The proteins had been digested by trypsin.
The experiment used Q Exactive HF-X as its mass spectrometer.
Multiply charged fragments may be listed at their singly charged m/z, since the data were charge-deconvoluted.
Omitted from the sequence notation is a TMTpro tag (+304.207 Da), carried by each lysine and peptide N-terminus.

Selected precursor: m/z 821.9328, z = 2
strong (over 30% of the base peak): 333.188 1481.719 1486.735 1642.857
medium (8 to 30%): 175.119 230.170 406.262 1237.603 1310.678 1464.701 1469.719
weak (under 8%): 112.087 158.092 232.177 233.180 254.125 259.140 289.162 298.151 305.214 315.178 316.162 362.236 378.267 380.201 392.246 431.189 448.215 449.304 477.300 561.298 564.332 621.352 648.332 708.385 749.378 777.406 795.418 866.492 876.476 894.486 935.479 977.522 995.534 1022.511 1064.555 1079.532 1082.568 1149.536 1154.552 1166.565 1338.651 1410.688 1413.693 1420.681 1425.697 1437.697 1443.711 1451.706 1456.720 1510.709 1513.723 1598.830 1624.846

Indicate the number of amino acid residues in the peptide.
14 residues in total.

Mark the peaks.
* 333.188 = y3
* 1642.857 = p
* 175.119 = y1
* 1237.603 = y13
* 406.262 = b1
* 1310.678 = b11
* 795.418 = b6
* 1166.565 = y12
* 1079.532 = y11
* 305.214 = tag ion
* 158.092 = y1-17
* 894.486 = b7
* 477.300 = b2
* 564.332 = b3
* 708.385 = b5
* 316.162 = y3-17
* 995.534 = b8
* 431.189 = y4-17
* 1149.536 = y12-17
* 777.406 = b6-18
* 935.479 = y9
* 1064.555 = b9-18
* 876.476 = b7-18
* 648.332 = y6
* 749.378 = y7
* 448.215 = y4
* 315.178 = y3-18
* 378.267 = a1
* 112.087 = imm R-17
* 1082.568 = b9
* 259.140 = y2-17
* 621.352 = b4
* 1022.511 = y10
* 866.492 = a7
* 977.522 = b8-18
* 561.298 = y5
* 449.304 = a2

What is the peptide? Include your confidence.
TASGSSVTSLDGTR (almost certain)

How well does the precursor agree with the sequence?
Calc. m/z 821.9320, error +1.0 ppm.

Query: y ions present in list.
y1, y3, y4, y5, y6, y7, y9, y10, y11, y12 and y13.

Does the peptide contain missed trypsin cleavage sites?
There are none.

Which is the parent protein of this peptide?
Protein NDRG1 (NDRG1, Q92597), residues 328 to 341.